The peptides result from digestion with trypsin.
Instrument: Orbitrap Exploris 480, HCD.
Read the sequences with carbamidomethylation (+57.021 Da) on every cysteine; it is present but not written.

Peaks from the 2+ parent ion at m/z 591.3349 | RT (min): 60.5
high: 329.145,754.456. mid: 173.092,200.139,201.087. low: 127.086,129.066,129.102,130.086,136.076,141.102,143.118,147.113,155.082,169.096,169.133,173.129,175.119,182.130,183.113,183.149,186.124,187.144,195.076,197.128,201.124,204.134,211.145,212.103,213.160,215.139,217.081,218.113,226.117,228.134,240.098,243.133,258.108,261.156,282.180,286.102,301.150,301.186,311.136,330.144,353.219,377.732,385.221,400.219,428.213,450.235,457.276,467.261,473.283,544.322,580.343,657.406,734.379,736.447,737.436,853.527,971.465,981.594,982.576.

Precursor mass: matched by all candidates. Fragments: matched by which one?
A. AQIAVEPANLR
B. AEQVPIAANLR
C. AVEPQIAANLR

AEQVPIAANLR, option B.

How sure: 99%
Annotation: {"int(VP-CO)": 169.133, "a2": 173.092, "y1": 175.119, "int(PI-CO)": 183.149, "int(VP)": 197.128, "int(QV-CO)": 200.139, "b2": 201.087, "int(PI)": 211.145, "int(QV)": 228.134, "int(EQ-H2O)": 240.098, "int(EQ)": 258.108, "int(PIA)": 282.180, "a3": 301.150, "b3-H2O": 311.136, "b3": 329.145, "int(PIAA)": 353.219, "y7++": 377.732, "y3-NH3": 385.221, "a4": 400.219, "b4": 428.213, "int(PIAAN)": 467.261, "y4": 473.283, "y5": 544.322, "int(PIAANL)": 580.343, "y6": 657.406, "y7-NH3": 737.436, "y7": 754.456, "y8": 853.527}